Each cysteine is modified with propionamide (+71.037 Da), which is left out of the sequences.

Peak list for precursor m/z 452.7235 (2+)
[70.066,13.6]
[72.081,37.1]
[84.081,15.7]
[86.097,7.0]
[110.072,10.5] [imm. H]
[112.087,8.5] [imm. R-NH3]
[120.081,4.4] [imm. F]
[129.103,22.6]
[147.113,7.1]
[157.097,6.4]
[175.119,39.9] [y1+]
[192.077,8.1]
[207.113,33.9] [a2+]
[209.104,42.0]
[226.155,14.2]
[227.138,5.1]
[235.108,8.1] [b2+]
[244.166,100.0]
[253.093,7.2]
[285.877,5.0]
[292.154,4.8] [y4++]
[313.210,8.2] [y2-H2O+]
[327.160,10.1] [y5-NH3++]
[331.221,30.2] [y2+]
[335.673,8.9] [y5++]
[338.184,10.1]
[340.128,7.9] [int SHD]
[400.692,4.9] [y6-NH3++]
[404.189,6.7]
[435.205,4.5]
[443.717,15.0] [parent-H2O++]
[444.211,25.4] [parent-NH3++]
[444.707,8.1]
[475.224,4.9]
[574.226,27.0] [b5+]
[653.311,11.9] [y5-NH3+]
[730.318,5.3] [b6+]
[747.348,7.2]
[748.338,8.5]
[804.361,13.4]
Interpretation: SFSHDRR, 95%
Modifications: none | Chemical formula: C37H57N15O12 | Theoretical neutral mass: 903.4311 Da | Precursor mass error: +1.5 ppm | Matched intensity: 43% | Bond coverage: 4 of 6 | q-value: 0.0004 | Protein match: Periphilin-1 (PPHLN1, Q8NEY8) | Taxon: Homo sapiens | Neutral mass: 903.432 Da | Stretches of unproven order: S1-F2, H4-D5

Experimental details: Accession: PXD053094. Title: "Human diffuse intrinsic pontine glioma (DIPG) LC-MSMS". The sample was prepared from Homo sapiens. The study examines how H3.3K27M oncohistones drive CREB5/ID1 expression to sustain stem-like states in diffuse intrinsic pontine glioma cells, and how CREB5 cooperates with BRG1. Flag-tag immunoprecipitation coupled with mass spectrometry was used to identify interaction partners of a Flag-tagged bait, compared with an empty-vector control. The protease here was trypsin. Mass spectrometer: Q Exactive HF. Fragmentation method: HCD.